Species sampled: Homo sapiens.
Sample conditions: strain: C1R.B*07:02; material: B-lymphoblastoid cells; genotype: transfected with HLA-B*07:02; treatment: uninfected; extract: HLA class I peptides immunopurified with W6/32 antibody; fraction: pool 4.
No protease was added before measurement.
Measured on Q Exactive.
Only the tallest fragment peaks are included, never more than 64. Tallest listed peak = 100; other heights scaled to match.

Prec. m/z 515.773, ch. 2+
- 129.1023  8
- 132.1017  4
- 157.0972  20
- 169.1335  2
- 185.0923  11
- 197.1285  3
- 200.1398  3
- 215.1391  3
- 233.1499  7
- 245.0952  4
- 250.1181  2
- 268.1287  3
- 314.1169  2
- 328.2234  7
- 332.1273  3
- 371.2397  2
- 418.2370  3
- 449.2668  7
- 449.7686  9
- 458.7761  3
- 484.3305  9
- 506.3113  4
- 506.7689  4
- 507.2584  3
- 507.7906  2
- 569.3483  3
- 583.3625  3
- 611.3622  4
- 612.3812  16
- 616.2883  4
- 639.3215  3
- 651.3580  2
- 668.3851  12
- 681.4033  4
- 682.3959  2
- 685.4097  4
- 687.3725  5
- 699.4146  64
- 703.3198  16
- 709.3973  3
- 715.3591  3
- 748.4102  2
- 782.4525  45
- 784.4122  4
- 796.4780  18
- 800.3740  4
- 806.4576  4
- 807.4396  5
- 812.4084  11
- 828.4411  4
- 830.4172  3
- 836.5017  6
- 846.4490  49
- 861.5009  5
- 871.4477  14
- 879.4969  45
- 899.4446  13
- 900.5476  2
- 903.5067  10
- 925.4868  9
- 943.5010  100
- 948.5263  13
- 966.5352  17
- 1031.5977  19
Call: SPM(+15.99)SQRPVL (99%)
Modified residues: oxidation on M3; Bonds covered: 8 of 8; Precursor neutral mass: 1029.531 Da; Order not fixed by the main ion series: none
Interpreted peaks: 132.1017 y1, 157.0972 a2, 169.1335 PV-CO internal, 185.0923 b2, 197.1285 PV internal, 245.0952 PM(+15.99) internal, 268.1287 b3-CH4SO, 314.1169 b3-H2O, 328.2234 y3, 332.1273 b3, 484.3305 y4, 506.7689 precursor-H2O++, 507.2584 precursor-NH3++, 612.3812 y5, 616.2883 PM(+15.99)SQR internal, 639.3215 b6-CH4SO, 681.4033 y6-H2O, 682.3959 y6-NH3, 699.4146 y6, 703.3198 b6, 782.4525 y7-CH4SO, 800.3740 b7, 828.4411 y7-H2O, 846.4490 y7, 871.4477 a8, 899.4446 b8, 925.4868 y8-H2O, 943.5010 y8